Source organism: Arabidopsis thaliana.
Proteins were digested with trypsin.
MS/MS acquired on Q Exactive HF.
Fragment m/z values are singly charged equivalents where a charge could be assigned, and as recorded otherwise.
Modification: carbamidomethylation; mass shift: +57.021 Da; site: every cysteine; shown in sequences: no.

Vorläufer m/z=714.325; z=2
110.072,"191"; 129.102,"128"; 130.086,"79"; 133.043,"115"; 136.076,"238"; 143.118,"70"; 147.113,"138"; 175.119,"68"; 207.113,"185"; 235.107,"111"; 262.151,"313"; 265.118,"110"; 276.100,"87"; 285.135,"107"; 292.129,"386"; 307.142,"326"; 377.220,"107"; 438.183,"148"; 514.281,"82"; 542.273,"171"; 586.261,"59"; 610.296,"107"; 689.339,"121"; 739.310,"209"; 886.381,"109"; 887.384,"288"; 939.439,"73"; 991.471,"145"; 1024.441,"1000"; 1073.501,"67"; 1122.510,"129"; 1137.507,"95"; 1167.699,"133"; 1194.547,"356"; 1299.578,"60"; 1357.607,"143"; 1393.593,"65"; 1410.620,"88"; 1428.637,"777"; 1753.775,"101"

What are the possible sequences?
AYGIHFATEMCK (99%)

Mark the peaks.
110.072 -> immonium H; 129.102 -> y1-H2O; 130.086 -> y1-NH3; 133.043 -> immonium C(cam); 136.076 -> immonium Y; 147.113 -> y1; 207.113 -> a2; 235.107 -> b2; 292.129 -> b3; 307.142 -> y2; 438.183 -> y3; 542.273 -> b5; 689.339 -> b6; 739.310 -> y6; 886.381 -> y7